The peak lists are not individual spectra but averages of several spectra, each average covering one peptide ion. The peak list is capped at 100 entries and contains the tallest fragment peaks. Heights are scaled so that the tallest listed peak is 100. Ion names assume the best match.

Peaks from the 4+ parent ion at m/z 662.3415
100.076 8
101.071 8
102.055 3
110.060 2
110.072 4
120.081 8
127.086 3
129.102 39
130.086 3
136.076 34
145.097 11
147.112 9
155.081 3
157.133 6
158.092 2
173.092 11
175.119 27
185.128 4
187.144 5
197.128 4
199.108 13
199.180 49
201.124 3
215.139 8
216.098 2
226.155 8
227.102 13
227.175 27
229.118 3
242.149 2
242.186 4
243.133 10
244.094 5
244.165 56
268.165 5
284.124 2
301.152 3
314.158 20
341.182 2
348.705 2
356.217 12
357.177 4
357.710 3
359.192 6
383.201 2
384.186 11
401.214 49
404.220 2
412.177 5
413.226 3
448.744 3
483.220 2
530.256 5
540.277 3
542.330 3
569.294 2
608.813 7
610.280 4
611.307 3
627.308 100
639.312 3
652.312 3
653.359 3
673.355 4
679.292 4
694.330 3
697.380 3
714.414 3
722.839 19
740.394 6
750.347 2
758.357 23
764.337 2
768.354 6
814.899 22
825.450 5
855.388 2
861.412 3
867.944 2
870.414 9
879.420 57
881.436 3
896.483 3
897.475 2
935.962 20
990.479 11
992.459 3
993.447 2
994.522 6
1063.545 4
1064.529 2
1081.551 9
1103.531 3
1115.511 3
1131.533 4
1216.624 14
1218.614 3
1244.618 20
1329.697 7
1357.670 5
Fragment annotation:
| m/z | ion |
|---|---|
| 244.165 | y2 |
| 129.102 | y1-H2O |
| 136.076 | immonium Y |
| 814.899 | b15-NH3++ |
| 145.097 | a2 |
| 173.092 | b2 |
| 147.112 | y1 |
| 226.155 | y2-H2O |
| 101.071 | immonium Q |
| 359.192 | y3 |
| 268.165 | b3-H2O |
| 825.450 | b8 |
| 673.355 | y6 |
| 130.086 | y1-NH3 |
| 102.055 | immonium E |
| 413.226 | b8++ |
| 448.744 | b9++ |
| 155.081 | b2-H2O |
| 697.380 | b7 |
| 896.483 | b9 |
| 569.294 | y5-NH3 |
| 341.182 | y3-H2O |
| 897.475 | b9 iso1 |
| 404.220 | b8-H2O++ |
Likeliest peptide: ATLKPEGQAALD[+45.9877]QLYSQLSNLDPK
Confidence: highly likely
Modifications: methylthio (MMTS) blocking on D12
Calculated monoisotopic mass: 2645.3371 Da
Explained intensity: 25%
Protein's organism: Escherichia coli

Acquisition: Organism(s): Escherichia coli. Fragmentation: HCD.